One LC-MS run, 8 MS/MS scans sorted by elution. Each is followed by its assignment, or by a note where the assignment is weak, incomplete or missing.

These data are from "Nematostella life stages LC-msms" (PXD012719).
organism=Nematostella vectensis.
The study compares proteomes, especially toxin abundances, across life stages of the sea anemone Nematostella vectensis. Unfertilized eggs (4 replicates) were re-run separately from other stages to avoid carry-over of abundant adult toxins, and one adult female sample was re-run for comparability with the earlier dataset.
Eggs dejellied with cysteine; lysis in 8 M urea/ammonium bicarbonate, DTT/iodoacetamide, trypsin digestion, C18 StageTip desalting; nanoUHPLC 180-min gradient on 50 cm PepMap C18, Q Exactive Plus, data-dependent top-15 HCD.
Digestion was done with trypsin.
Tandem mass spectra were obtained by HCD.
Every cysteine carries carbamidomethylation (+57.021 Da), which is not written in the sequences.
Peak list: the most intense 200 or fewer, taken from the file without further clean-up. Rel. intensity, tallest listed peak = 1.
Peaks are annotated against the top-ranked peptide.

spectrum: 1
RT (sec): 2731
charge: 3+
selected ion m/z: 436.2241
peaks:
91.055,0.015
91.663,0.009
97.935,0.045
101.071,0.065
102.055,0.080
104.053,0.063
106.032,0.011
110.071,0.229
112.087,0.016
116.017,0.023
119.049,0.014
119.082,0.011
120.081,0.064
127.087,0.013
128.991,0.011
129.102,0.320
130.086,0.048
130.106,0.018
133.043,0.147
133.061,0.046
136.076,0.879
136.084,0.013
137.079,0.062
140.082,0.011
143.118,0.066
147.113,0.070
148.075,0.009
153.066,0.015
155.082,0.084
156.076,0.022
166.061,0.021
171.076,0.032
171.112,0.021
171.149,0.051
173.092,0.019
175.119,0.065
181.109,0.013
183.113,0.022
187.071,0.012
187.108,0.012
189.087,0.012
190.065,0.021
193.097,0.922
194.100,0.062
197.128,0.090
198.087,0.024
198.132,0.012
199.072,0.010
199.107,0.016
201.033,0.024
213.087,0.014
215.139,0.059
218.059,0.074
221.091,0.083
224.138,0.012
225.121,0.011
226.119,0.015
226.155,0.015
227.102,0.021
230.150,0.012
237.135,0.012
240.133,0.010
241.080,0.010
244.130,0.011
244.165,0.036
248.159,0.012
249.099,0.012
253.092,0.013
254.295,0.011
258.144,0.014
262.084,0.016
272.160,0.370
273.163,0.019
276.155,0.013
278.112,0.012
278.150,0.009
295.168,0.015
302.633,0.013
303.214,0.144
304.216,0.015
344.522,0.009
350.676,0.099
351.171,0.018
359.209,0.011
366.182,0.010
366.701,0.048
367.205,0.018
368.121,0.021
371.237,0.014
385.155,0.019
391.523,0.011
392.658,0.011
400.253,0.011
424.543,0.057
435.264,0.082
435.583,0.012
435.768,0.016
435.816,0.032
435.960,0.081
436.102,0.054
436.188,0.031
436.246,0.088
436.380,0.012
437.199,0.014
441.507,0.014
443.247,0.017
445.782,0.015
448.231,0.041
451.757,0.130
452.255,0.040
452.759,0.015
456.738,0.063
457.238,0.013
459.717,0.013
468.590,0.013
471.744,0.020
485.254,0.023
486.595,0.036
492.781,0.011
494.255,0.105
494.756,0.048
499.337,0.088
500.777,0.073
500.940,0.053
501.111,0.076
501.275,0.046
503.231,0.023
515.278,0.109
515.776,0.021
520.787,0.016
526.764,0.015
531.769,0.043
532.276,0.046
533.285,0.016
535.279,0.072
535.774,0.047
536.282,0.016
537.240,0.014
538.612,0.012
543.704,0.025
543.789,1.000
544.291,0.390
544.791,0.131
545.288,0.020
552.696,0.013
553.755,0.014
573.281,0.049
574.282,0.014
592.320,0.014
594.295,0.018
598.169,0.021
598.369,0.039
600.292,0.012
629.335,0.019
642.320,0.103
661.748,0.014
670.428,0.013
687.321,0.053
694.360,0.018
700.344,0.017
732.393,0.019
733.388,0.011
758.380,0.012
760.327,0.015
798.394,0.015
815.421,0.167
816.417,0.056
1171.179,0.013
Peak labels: -
Proposed peptide: not identified

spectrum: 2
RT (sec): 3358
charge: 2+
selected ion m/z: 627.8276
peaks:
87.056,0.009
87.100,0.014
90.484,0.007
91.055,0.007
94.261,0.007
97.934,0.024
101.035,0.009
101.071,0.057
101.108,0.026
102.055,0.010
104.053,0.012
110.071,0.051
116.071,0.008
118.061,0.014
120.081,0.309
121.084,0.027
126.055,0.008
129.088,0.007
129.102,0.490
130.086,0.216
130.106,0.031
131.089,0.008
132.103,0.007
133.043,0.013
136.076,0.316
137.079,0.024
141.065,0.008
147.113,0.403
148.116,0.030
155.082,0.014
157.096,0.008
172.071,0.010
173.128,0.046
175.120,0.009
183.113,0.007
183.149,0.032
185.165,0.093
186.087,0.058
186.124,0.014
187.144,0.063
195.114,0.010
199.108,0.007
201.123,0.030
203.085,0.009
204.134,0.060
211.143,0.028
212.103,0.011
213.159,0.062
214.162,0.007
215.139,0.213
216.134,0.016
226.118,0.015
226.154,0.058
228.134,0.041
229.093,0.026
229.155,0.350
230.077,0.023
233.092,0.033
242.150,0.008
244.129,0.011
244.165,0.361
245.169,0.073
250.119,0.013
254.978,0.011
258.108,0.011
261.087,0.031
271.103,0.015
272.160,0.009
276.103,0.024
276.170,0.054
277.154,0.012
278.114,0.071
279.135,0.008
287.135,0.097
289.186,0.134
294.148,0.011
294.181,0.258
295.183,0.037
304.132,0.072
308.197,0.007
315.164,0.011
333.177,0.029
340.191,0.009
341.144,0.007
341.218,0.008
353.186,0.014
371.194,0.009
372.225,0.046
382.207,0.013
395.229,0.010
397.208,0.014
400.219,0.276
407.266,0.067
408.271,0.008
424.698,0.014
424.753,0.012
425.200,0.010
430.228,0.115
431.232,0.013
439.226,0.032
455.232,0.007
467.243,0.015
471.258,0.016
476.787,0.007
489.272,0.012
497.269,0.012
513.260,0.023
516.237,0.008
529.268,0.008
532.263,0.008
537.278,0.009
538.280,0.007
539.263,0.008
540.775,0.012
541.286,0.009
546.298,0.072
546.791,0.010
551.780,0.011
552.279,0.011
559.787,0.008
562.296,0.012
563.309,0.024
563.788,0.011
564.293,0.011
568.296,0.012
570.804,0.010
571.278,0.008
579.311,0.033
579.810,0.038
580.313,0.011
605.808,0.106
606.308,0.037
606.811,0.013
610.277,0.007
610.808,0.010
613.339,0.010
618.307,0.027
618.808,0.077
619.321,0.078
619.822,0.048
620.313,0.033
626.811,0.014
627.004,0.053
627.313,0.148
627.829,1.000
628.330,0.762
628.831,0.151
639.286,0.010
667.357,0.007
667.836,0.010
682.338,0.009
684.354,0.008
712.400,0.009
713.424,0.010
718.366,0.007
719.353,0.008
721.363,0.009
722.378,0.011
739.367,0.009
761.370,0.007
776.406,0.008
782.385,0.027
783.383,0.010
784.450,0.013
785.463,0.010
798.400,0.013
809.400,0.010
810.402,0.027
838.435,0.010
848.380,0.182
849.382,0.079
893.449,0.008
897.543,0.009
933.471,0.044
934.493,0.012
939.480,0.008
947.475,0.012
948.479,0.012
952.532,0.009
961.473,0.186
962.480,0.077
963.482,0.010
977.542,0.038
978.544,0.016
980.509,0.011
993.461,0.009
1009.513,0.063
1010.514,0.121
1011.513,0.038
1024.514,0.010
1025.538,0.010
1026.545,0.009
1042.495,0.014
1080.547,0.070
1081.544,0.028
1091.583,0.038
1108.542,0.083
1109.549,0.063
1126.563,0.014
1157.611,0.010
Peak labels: 87.056 Imm-N; 101.108 Imm-K; 102.055 Imm-E; 120.081 Imm-F; 121.084 Imm-F 13C; 129.102 y1-H2O; 130.086 y1-NH3; 130.106 y1-H2O 13C; 131.089 y1-NH3 13C; 136.076 Imm-Y; 137.079 Imm-Y 13C; 147.113 y1; 148.116 y1 13C; 250.119 a2; 261.087 b2-NH3; 276.170 y2-H2O; 277.154 y2-NH3; 278.114 b2; 294.181 y2; 295.183 y2 13C; 407.266 y3; 408.271 y3 13C; 424.698 b7^2; 424.753 y7^2; 425.200 b7^2 13C; 489.272 y8^2; 546.298 y9^2; 627.829 precursor^2; 628.330 precursor^2 13C; 628.831 precursor^2 13C2; 719.353 b6; 961.473 b8; 962.480 b8 13C; 963.482 b8 13C2; 977.542 y8; 978.544 y8 13C; 1080.547 a9; 1081.544 a9 13C; 1091.583 y9; 1108.542 b9; 1109.549 b9 13C
Proposed peptide: YNEGRVEIFK
P(correct): 80%
Runners-up: none

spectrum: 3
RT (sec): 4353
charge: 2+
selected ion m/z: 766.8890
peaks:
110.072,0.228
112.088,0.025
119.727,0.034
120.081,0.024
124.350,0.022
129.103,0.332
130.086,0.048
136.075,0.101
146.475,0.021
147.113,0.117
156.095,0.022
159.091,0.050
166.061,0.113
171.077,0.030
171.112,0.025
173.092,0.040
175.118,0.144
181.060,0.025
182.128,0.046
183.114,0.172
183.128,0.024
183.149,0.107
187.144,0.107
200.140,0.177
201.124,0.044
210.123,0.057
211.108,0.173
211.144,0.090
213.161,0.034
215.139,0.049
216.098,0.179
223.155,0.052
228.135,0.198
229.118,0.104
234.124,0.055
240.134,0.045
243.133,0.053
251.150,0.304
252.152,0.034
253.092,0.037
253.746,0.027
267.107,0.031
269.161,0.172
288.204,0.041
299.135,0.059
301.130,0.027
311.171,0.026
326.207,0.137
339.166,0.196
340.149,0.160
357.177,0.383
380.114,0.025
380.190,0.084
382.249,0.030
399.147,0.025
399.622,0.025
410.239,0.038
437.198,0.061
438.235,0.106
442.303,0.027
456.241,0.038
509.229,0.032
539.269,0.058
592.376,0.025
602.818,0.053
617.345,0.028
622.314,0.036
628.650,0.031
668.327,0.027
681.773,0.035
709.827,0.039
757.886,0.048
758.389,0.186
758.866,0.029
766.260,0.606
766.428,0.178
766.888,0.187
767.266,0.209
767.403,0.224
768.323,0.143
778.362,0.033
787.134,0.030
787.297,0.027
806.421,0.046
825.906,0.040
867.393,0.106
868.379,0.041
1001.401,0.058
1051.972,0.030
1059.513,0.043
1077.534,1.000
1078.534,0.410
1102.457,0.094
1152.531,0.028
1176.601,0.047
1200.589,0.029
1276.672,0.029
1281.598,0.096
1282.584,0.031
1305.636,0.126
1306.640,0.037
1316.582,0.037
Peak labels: 112.088 Imm-R-NH3; 129.103 y1-H2O; 130.086 y1-NH3; 147.113 y1; 171.112 internal VA; 173.092 internal AT; 200.140 a2; 201.124 internal EV-CO; 210.123 b2-H2O; 211.108 b2-NH3; 215.139 internal LE-CO; 228.135 b2; 229.118 internal EV; 243.133 internal LE; 339.166 b3-H2O; 340.149 b3-NH3; 357.177 b3; 438.235 b4-H2O; 456.241 b4; 539.269 y9^2; 757.886 precursor-H2O^2; 758.389 precursor-NH3^2; 766.888 precursor^2; 1059.513 y9-H2O; 1077.534 y9; 1078.534 y9 13C; 1176.601 y10; 1305.636 y11; 1306.640 y11 13C
Proposed peptide: NLEVATDENIRMK
P(correct): 55%
Runners-up: none

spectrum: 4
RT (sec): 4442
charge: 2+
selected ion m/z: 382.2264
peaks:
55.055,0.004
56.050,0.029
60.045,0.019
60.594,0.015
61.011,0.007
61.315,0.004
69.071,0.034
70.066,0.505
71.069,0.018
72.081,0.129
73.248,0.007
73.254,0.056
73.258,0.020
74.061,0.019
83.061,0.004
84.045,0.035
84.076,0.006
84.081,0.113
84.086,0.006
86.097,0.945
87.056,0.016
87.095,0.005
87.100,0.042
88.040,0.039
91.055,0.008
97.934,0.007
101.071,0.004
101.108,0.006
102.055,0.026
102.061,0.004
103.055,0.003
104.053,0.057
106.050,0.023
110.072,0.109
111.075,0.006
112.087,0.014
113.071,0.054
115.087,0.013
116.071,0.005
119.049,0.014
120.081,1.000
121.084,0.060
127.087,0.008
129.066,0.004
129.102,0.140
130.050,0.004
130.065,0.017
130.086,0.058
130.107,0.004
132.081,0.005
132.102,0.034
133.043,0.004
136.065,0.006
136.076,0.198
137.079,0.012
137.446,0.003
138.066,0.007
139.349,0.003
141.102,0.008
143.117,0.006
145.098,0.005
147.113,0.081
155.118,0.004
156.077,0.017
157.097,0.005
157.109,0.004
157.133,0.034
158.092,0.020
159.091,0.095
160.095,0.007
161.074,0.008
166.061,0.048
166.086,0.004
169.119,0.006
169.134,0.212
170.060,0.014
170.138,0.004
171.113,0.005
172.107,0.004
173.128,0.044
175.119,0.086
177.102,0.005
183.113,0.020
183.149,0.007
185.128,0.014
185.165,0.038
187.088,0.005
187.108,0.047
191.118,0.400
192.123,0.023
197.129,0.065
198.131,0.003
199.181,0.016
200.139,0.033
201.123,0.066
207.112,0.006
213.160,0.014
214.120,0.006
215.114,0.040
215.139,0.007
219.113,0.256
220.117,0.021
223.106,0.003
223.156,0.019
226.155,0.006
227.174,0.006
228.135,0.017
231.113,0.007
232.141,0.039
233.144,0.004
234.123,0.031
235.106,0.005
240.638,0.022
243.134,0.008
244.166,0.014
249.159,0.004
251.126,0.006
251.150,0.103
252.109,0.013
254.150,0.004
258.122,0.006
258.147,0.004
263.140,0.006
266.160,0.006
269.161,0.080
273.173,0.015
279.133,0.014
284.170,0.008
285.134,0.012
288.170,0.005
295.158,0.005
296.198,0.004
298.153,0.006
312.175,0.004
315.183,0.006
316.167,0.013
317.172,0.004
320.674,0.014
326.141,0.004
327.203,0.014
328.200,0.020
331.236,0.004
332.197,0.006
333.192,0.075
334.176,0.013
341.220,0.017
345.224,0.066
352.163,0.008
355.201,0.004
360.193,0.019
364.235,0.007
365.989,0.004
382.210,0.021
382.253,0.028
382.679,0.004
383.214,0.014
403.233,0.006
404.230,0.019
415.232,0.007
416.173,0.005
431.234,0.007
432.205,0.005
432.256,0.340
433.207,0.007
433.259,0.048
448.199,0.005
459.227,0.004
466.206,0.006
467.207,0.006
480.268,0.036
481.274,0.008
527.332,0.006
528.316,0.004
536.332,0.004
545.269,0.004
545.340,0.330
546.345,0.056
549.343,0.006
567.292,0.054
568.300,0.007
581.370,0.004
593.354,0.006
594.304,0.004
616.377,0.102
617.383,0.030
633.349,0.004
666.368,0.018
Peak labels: 60.045 Imm-S; 86.097 Imm-L/I; 87.100 Imm-L/I 13C; 112.087 Imm-R-NH3; 120.081 Imm-F; 121.084 Imm-F 13C; 143.117 internal LG-CO; 157.109 y1-H2O; 157.133 internal AI-CO; 158.092 y1-NH3; 171.113 internal LG; 173.128 internal IS-CO; 175.119 y1; 183.113 internal IS-H2O; 185.128 internal AI; 191.118 a2; 192.123 a2 13C; 201.123 internal IS; 215.114 y2-NH3; 219.113 b2; 220.117 b2 13C; 232.141 y2; 233.144 y2 13C; 258.147 internal SLG; 273.173 y5^2; 328.200 y3-NH3; 332.197 b3; 345.224 y3; 415.232 y4-NH3; 432.256 y4; 433.259 y4 13C; 527.332 y5-H2O; 528.316 y5-NH3; 545.340 y5; 546.345 y5 13C; 616.377 y6; 617.383 y6 13C
Proposed peptide: FAISLGR
P(correct): 95%
Runners-up: none
Chemical formula: C35H58N10O9
Backbone bonds with an ion: 6 of 6
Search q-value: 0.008
Order taken from the database: none

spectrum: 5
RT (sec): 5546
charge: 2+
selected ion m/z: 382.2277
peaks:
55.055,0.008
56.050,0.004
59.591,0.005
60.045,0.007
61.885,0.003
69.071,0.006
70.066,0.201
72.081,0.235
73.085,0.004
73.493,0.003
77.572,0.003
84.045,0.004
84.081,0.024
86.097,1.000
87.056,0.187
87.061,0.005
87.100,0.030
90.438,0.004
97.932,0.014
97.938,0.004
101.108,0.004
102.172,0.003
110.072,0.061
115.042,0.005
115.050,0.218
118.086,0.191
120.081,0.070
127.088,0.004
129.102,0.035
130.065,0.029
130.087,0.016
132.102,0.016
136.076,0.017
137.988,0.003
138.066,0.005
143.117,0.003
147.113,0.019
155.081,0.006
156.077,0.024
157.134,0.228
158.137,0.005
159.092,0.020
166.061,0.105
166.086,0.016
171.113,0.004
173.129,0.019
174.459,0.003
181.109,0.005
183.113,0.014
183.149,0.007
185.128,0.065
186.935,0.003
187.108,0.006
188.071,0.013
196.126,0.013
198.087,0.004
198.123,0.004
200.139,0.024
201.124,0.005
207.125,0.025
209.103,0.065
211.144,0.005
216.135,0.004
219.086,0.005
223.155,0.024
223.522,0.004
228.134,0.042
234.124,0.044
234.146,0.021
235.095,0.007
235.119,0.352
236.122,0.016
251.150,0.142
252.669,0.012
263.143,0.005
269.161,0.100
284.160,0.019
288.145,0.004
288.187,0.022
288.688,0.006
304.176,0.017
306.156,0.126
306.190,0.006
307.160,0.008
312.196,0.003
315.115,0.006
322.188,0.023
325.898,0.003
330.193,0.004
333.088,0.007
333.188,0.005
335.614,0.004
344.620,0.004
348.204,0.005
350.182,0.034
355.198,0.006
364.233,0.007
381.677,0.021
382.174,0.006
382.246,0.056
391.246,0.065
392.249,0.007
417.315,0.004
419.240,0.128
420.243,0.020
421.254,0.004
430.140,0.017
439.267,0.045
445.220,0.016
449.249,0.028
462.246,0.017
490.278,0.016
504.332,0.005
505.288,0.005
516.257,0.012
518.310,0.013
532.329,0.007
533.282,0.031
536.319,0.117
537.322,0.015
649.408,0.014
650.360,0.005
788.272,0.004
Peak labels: -
Proposed peptide: unassigned

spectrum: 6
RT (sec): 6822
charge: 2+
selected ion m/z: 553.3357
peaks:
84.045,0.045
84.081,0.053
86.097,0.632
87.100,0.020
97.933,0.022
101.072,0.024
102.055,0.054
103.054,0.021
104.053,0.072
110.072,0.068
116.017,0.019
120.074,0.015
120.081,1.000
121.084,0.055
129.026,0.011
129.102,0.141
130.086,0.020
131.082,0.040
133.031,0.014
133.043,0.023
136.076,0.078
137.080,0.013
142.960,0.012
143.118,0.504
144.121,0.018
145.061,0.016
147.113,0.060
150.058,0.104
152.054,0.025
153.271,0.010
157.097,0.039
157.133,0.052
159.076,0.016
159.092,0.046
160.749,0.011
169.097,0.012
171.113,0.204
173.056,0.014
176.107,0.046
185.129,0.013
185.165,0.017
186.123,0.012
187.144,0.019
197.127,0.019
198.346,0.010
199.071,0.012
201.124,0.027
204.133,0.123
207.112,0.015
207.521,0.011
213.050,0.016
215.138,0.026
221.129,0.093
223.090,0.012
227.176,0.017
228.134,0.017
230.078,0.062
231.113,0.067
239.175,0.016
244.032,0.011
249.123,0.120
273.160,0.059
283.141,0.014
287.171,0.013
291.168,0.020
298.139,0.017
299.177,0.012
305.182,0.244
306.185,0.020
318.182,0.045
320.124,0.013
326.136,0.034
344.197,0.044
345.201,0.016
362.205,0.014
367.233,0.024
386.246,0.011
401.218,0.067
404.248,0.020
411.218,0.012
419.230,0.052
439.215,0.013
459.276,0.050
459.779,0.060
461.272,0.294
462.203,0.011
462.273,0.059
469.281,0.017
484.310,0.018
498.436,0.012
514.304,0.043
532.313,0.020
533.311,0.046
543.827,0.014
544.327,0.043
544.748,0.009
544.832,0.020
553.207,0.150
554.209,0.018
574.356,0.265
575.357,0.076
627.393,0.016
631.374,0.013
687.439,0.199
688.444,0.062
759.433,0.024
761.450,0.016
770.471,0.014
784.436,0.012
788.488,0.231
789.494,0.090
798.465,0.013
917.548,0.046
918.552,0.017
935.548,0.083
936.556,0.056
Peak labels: -
Proposed peptide: no reliable match

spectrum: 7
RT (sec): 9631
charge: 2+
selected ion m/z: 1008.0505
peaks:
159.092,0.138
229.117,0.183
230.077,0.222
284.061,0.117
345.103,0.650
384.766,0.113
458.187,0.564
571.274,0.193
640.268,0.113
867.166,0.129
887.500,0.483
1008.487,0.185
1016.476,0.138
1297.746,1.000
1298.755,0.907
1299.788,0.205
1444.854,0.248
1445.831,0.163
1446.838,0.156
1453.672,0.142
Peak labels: 229.117 internal DL; 230.077 b2; 345.103 b3; 458.187 b4; 571.274 b5; 887.500 y8; 1297.746 y12; 1298.755 y12 13C
Proposed peptide: NDDLLFPSLLPAMLSQLK
P(correct): 90%
Runners-up: none
Chemical formula: C92H151N21O27S
Backbone bonds with an ion: 6 of 17
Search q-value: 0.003
Order taken from the database: N1-D2, P7-L10, P11-K18

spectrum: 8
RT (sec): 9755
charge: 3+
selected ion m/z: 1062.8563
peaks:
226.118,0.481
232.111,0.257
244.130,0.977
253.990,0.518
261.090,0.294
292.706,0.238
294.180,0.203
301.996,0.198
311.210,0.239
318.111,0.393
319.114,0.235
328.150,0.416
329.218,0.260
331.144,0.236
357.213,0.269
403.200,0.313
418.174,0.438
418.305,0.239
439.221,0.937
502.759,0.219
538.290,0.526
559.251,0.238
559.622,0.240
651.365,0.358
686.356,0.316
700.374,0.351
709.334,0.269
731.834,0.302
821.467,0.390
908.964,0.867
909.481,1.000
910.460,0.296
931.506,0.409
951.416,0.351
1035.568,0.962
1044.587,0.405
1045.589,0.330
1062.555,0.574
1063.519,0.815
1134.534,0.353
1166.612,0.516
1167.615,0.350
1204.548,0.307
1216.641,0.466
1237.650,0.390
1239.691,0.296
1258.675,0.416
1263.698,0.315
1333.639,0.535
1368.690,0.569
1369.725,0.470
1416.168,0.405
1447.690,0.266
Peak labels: 226.118 b3-H2O; 244.130 b3; 318.111 internal AMD; 329.218 a4; 357.213 b4; 439.221 y3; 538.290 y4; 651.365 y5; 821.467 y7; 1035.568 y9; 1166.612 y10; 1167.615 y10 13C; 1237.650 y11; 1368.690 y12; 1447.690 b14
Proposed peptide: AATLPDNEHLLSGQLEEMAMDVAVLVYEK
P(correct): 90%
Runners-up: none
Chemical formula: C139H224N34O47S2
Backbone bonds with an ion: 11 of 28
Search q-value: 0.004
Order taken from the database: A1-T3, P5-Q14, L15-E17, D21-V22, A23-V24, Y27-K29